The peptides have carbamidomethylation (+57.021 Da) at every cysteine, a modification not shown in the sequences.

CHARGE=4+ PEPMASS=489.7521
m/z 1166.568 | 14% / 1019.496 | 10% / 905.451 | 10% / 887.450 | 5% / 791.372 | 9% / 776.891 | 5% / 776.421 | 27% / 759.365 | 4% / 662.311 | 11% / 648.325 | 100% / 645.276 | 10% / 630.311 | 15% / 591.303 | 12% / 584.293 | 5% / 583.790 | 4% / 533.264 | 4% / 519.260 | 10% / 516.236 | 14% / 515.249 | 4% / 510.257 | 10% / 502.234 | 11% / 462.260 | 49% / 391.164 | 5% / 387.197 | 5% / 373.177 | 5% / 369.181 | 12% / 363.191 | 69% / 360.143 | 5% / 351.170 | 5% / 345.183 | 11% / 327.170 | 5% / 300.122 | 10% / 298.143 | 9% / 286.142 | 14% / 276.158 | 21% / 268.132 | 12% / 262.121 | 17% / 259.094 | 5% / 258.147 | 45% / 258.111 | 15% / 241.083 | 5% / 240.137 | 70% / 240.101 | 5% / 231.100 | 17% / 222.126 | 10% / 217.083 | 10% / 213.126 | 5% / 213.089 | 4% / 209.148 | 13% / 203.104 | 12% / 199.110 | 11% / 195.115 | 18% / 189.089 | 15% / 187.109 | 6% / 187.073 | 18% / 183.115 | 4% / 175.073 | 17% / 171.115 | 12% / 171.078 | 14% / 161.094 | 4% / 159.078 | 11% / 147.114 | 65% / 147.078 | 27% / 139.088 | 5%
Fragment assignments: nothing assigned
Shortlist: no reliable match
Measured neutral mass: 1954.979 Da

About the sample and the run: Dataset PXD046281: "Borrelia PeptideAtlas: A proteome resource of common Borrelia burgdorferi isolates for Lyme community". The sample is from Borreliella burgdorferi. Sample details: strain: B31; time: stationary phase; method: Q Exactive.